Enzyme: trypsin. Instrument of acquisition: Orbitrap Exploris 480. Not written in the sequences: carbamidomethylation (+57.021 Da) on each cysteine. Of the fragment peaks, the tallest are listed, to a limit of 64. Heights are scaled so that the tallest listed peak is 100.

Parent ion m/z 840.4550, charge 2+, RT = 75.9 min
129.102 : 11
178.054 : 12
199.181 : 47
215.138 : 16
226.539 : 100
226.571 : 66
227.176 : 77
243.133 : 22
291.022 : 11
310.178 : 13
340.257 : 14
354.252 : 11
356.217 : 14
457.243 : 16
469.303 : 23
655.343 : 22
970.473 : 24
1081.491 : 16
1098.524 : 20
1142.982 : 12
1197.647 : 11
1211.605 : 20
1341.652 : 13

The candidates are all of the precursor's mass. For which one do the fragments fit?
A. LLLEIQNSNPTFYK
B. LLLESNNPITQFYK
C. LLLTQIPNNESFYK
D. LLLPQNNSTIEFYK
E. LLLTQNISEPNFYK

Option A. Ion types: b and y; matched: 9 for A, 6 for B, 4 for C, 4 for D and 4 for E.

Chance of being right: 0.99
Peak annotations:
mz,ion
310.178,y(2)
457.243,y(3)
655.343,y(5)
970.473,y(8)
1098.524,y(9)
1211.605,y(10)
227.176,b(2)
340.257,b(3)
469.303,b(4)
129.102,y(1)-H2O
1081.491,y(9)-NH3
199.181,a(2)
215.138,int. LE-CO
243.133,int. LE
356.217,int. LLE